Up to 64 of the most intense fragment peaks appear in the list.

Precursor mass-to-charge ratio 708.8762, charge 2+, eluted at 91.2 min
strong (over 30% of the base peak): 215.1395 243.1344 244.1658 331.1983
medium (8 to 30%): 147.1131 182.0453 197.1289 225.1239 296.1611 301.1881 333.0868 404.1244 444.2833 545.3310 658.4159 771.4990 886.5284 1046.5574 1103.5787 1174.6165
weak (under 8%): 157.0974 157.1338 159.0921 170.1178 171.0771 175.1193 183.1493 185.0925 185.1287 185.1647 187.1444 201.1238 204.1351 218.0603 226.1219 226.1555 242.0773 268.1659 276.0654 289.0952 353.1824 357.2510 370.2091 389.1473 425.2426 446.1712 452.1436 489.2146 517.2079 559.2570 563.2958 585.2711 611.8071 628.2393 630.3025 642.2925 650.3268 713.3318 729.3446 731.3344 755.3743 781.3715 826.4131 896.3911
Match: ELAGC(+57.02)DLLTISPK (0.99)
Modified residues: carbamidomethylation on C5 | Formula: C61H105N15O21S | Monoisotopic mass: 1415.7330 Da | Precursor error: +3.4 ppm | Protein: Transaldolase (Q1HPK3) | Position in protein: 245-257 | Species: Bombyx mori | Residues whose order the peaks leave open: E1-L2
Ion assignments: {"y1": 147.1131, "internal-SP-CO": 157.0974, "internal-LA-CO": 157.1338, "internal-SP": 185.0925, "internal-LA": 185.1287, "internal-IS": 201.1238, "a2": 215.1395, "internal-GC(+57.02)": 218.0603, "b2-H2O": 225.1239, "y2-H2O": 226.1555, "b2": 243.1344, "y2": 244.1658, "internal-C(+57.02)D": 276.0654, "internal-AGC(+57.02)": 289.0952, "b3-H2O": 296.1611, "y3": 331.1983, "internal-GC(+57.02)D": 333.0868, "b4-H2O": 353.1824, "internal-C(+57.02)DL": 389.1473, "internal-AGC(+57.02)D": 404.1244, "y4": 444.2833, "internal-GC(+57.02)DL": 446.1712, "y5": 545.3310, "b6-H2O": 628.2393, "y6": 658.4159, "y7": 771.4990, "y8": 886.5284, "y9": 1046.5574, "y10": 1103.5787, "y11": 1174.6165}

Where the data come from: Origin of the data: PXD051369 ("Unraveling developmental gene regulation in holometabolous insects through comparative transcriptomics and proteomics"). The sample derives from Bombyx mori. Sample details: material: whole animal; time: egg, freshly laid (white); stage: egg. Proteolysis was carried out with trypsin. The measurements used Orbitrap Exploris 480 as the mass spectrometer and HCD for fragmentation.